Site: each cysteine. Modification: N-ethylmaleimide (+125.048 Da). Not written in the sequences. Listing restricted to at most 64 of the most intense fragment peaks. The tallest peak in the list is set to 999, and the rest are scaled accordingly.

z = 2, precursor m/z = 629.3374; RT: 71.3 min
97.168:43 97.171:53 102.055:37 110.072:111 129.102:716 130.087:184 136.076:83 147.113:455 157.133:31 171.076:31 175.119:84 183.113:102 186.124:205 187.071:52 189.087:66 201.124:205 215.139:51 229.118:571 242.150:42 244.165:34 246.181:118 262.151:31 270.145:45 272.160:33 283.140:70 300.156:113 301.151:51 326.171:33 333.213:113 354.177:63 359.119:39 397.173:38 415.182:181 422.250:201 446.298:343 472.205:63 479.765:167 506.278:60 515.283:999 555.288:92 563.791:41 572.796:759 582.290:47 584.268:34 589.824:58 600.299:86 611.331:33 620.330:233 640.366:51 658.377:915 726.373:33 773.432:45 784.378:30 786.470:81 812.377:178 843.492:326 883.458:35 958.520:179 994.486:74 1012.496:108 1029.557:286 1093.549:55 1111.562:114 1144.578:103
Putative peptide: LDADGKPDLSVK (prob. 99%)
Modifications: none | Calculated monoisotopic mass: 1256.6612 Da | Intensity explained: 87% | Backbone bonds with an ion: 10 of 11 | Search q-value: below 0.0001
Fragment ions:
mz,ion
129.102,y1-18
130.087,y1-17
147.113,y1
186.124,int. GK
187.071,int. DA
201.124,a2
229.118,b2
246.181,y2
272.160,a3
300.156,b3
301.151,int. DGK
326.171,int. PDL
333.213,y3
359.119,int. DADG
397.173,b4-18
415.182,b4
422.250,y8^2
446.298,y4
472.205,b5
479.765,y9^2
506.278,y10-18^2
515.283,y10^2
563.791,y11-18^2
572.796,y11^2
582.290,b6-18
600.299,b6
620.330,p-18^2
640.366,y6-18
658.377,y6
786.470,y7
812.377,b8
843.492,y8
958.520,y9
994.486,b10-18
1012.496,b10
1029.557,y10
1093.549,b11-18
1111.562,b11
1144.578,y11

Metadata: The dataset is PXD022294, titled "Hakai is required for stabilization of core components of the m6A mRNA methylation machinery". Source organism: Drosophila melanogaster. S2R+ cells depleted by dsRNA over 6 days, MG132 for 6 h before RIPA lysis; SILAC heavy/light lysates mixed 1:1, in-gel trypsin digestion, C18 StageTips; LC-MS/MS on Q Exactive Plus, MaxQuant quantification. Sample conditions: strain: S2R+; material: cells; genotype: control knockdown (lacZ dsRNA). The sample was digested using trypsin. The mass spectrometer used was Q Exactive Plus, with HCD as the fragmentation method.